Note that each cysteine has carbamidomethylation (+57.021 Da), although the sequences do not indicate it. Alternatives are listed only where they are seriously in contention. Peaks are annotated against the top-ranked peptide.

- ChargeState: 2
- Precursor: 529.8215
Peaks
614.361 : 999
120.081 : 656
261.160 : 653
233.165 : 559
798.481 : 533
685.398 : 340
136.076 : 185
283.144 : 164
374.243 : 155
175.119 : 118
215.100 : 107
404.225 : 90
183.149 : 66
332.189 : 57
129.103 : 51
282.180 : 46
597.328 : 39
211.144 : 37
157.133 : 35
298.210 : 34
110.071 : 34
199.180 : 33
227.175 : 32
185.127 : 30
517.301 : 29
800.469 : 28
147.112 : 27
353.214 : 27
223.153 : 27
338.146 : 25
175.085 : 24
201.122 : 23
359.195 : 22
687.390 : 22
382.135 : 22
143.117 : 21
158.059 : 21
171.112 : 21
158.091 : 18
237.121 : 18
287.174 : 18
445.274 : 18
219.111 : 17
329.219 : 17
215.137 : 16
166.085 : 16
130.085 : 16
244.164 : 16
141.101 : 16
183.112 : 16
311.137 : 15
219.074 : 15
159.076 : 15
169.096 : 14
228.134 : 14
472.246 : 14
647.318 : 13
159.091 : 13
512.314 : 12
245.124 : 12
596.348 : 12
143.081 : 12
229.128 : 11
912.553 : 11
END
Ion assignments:
175.119 → y1 +R
404.225 → y4 +AAS
614.361 → y6 +PI
685.398 → y7 +A
798.481 → y8 +L
261.160 → b2 +FL
374.243 → b3 +L
158.091 → y1-NH3
245.124 → y2-NH3
596.348 → y6-H2O
233.165 → a2
141.101 → internal AP-CO
143.081 → internal AA
157.133 → internal LA-CO
159.076 → internal AS
169.096 → internal AP
183.149 → internal PI-CO
185.127 → internal LA
199.180 → internal LL-CO
211.144 → internal PI
227.175 → internal LL
282.180 → internal LAP
298.210 → internal LLA
120.081 → imm. F
Candidates, best first:
  FLLAPIAASR	very strong, 99%
Chemical formula: C50H83N13O12
Calculated monoisotopic mass: 1057.6284 Da
Matched intensity: 78%
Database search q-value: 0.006
Protein match: Uncharacterized protein (LOC100836593, A0A0Q3RIE6)
Position in protein: 83-92
Residues whose order the peaks leave open: F1-L2, P5-I6, A7-S9

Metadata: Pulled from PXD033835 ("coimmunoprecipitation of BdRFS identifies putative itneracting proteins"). Source organism: Brachypodium distachyon. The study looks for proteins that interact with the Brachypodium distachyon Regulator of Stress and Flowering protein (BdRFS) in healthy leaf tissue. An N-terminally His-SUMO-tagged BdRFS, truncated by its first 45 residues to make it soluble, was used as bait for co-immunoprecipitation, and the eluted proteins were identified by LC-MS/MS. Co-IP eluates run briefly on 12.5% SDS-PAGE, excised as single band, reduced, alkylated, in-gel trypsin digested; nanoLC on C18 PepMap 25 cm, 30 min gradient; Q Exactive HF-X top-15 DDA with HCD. Sample details: material: leaf; health: healthy; extract: co-immunoprecipitation eluate, in-gel trypsin digest. Digestion: trypsin. Fragments with a clear isotope pattern were recalculated as singly charged ions.